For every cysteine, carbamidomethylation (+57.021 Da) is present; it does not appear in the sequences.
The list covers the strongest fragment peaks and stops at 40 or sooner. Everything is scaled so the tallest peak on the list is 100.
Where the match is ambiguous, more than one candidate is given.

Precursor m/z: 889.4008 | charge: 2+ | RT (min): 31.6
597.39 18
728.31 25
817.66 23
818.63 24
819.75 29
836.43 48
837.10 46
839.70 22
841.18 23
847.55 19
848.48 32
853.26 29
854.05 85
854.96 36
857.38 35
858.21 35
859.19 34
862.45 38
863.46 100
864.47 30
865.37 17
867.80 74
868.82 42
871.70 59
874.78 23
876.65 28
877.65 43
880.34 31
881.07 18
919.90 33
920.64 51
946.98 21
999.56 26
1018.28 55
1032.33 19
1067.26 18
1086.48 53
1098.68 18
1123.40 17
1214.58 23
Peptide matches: {"LGMDM[+15.9949]QSGTIMTWYK": "65%", "LGM[+15.9949]DMQSGTIMTWYK": "30%"}
Positional isomers that this scan does not fully resolve.
Measured neutral mass: 1776.787 Da
Peaks accounted for (first sequence): 1086.48 y9; 836.43 b8; 880.34 precursor-18^2; 999.56 y8; 728.31 y5; 1214.58 y10; 1032.33 b10-18; 597.39 y4

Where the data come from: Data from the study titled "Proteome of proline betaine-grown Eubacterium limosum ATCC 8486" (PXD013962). The sample analysed here came from Eubacterium limosum. Sample details: strain: ATCC 8486; material: cells; medium: defined medium with 50 mM proline betaine; treatment: growth substrate proline betaine. Proteolysis was carried out with trypsin. The instrument used was Orbitrap Fusion. Fragment tolerance: 0.5 m/z.